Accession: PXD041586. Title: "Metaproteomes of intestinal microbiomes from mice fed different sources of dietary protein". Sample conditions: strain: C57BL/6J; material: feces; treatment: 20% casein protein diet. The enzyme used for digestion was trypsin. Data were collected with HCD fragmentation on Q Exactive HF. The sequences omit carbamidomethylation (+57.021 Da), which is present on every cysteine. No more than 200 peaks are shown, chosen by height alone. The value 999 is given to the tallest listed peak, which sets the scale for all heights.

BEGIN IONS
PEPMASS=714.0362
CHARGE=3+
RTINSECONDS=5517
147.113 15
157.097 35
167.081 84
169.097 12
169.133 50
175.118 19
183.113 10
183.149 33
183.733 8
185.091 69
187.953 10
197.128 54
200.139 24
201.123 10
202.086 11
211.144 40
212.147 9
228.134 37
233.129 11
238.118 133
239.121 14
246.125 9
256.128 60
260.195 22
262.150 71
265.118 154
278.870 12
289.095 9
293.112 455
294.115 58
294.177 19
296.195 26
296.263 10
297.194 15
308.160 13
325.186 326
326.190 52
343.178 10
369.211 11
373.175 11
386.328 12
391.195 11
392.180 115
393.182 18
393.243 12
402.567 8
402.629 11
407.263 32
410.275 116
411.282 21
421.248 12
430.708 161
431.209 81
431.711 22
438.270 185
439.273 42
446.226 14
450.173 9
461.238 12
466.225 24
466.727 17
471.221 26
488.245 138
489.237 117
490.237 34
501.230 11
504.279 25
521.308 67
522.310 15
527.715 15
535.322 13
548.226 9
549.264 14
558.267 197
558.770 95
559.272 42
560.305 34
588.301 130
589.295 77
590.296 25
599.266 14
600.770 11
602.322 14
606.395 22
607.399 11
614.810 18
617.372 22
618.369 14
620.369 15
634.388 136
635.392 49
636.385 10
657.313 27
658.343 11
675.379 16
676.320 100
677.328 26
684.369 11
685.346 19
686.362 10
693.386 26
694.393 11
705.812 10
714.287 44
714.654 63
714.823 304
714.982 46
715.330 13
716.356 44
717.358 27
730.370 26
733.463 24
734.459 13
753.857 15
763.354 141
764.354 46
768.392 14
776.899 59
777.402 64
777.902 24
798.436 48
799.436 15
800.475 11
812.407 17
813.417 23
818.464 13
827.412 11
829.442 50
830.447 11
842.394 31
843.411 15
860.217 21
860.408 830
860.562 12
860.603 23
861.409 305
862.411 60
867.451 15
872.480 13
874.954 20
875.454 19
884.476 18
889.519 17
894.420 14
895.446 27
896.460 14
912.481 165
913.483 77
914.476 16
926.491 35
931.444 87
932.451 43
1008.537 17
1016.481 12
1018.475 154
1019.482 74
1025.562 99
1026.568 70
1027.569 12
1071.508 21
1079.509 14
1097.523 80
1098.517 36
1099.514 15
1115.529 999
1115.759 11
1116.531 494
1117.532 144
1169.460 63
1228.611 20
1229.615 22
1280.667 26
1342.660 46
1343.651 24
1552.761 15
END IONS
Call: YEVPVPLNIPSAPSSTPESR
Reliability: 0.99
Molecular formula: C95H150N24O32
Calculated mass: 2139.0848 Da
Intensity explained: 82%
Order not fixed by the main ion series: Y1-E2
Labelled peaks: 175.118 = y1 +R | 262.150 = y2 +S | 391.195 = y3 +E | 488.245 = y4 +P | 589.295 = y5 +T | 676.320 = y6 +S | 763.354 = y7 +S | 860.408 = y8 +P | 430.708 = y8^2 | 931.444 = y9 +A | 466.225 = y9^2 | 1018.475 = y10 +S | 1115.529 = y11 +P | 558.267 = y11^2 | 1228.611 = y12 +I | 614.810 = y12^2 | 1342.660 = y13 +N | 776.899 = y15^2 +PL | 874.954 = y17^2 +PV | 293.112 = b2 +YE | 392.180 = b3 +V | 489.237 = b4 +P | 588.301 = b5 +V | 685.346 = b6 +P | 798.436 = b7 +L | 912.481 = b8 +N | 1025.562 = b9 +I | 842.394 = y8-H2O | 501.230 = y10-NH3^2 | 1097.523 = y11-H2O | 549.264 = y11-H2O^2 | 768.392 = y15-NH3^2 | 471.221 = b4-H2O | 895.446 = b8-NH3 | 1008.537 = b9-NH3 | 265.118 = a2 | 461.238 = a4 | 560.305 = a5 | 157.097 = PS-CO internal | 167.081 = PS-H2O internal | 169.097 = AP internal | 169.133 = VP-CO internal | 183.149 = PL-CO internal | 185.091 = PS internal | 197.128 = VP internal | 200.139 = LN-CO internal | 211.144 = PL internal | 228.134 = LN internal | 238.118 = PSA-H2O internal | 256.128 = PSA internal | 294.177 = PVP internal | 296.195 = VPV internal | 325.186 = PLN internal | 369.211 = IPSA internal | 407.263 = PVPL internal | 438.270 = PLNI internal | 521.308 = PVPLN internal | 535.322 = PLNIP internal | 599.266 = PSSTPE internal | 634.388 = PVPLNI internal | 212.147 = PL internal M+1 | 239.121 = PSA-H2O internal M+1 | 294.115 = b2 M+1 | 326.190 = PLN internal M+1 | 393.182 = b3 M+1 | 431.209 = y8^2 M+1 | 431.711 = y8^2 M+2 | 439.273 = PLNI internal M+1 | 466.727 = y9^2 M+1 | 490.237 = b4 M+1 | 522.310 = PVPLN internal M+1 | 558.770 = y11^2 M+1 | 559.272 = y11^2 M+2 | 590.296 = y5 M+1 | 635.392 = PVPLNI internal M+1 | 677.328 = y6 M+1 | 764.354 = y7 M+1 | 777.402 = y15^2 M+1 | 777.902 = y15^2 M+2 | 799.436 = b7 M+1 | 861.409 = y8 M+1 | 862.411 = y8 M+2 | 875.454 = y17^2 M+1 | 913.483 = b8 M+1 | 932.451 = y9 M+1 | 1019.482 = y10 M+1 | 1026.568 = b9 M+1 | 1027.569 = b9 M+2 | 1098.517 = y11-H2O M+1 | 1099.514 = y11-H2O M+2 | 1116.531 = y11 M+1 | 1117.532 = y11 M+2 | 1229.615 = y12 M+1